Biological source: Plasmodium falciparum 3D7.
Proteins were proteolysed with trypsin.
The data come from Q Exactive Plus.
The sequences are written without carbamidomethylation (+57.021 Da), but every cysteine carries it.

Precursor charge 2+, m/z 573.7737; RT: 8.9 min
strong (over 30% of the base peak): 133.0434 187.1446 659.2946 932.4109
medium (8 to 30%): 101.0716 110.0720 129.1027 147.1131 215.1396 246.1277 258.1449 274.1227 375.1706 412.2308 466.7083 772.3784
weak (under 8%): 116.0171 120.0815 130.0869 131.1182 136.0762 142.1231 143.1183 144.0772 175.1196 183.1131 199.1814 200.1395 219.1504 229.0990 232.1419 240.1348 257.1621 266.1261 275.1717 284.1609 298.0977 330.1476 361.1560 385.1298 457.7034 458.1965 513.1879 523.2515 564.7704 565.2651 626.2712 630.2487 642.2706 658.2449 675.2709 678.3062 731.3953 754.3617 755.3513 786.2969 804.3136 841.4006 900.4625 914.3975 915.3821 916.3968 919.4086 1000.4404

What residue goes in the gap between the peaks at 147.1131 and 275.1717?
It works out to 128.0586, which fits glutamine (Q) (residue mass 128.0586).

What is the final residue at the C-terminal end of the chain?
It is lysine (K).

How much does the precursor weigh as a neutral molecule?
Mass (neutral) 1145.533 Da, computed as (m/z − 1.00728) × 2.

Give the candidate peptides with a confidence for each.
TLCISCHQK
Estimated confidence: 0.99

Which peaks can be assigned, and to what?
immonium Q 101.0716 | immonium H 110.0720 | y1-18 129.1027 | y1-17 130.0869 | immonium C(cam) 133.0434 | y1 147.1131 | a2 187.1446 | b2 215.1396 | int(LC-28) 246.1277 | y2-18 257.1621 | y2-17 258.1449 | int(HQ) 266.1261 | int(LC) 274.1227 | y2 275.1717 | int(CH) 298.0977 | y5^2+ 330.1476 | int(CIS) 361.1560 | b3 375.1706 | int(SCH) 385.1298 | y3 412.2308 | y7-18^2+ 457.7034 | y7-17^2+ 458.1965 | y7^2+ 466.7083 | int(SCHQ) 513.1879 | y8^2+ 523.2515 | prec-18^2+ 564.7704 | prec-17^2+ 565.2651 | y5-17 642.2706 | y5 659.2946 | y6-18 754.3617 | y6-17 755.3513 | y6 772.3784 | y7-18 914.3975 | y7-17 915.3821 | y7 932.4109 | b8 1000.4404

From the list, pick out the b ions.
b2, b3 and b8.

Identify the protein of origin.
Inner membrane complex sub-compartment protein 1 (PF3D7_1011000, Q8IJT5), residues 66 to 74.

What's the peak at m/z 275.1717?
What appears at m/z 275.1717 is y2, namely the last 2 residues (QK), charge 1+.